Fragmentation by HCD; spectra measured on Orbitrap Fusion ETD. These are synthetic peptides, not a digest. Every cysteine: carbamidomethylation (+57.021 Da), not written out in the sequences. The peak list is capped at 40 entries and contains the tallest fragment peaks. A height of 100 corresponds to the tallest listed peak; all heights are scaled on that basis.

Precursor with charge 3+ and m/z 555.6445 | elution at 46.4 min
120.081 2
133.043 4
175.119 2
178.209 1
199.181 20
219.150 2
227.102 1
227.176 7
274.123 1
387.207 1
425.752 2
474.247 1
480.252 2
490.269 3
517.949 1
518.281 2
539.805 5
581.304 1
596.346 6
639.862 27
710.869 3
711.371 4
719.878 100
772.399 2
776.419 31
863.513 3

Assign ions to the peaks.
175.119 = y(1) | 581.304 = y(5) | 425.752 = y(7)^2+ | 490.269 = y(8)^2+ | 539.805 = y(9)^2+ | 596.346 = y(10)^2+ | 639.862 = y(11)^2+ | 719.878 = y(12)^2+ | 480.252 = y(12)^3+ | 776.419 = y(13)^2+ | 517.949 = y(13)^3+ | 227.176 = b(2) | 387.207 = b(3) | 710.869 = y(12)-H2O^2+ | 711.371 = y(12)-NH3^2+ | 199.181 = a(2) | 274.123 = internal LC | 133.043 = Imm-C(cam) | 518.281 = y(13)^3+ isotope

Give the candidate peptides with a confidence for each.
ILCSLVERISGYVR (99%)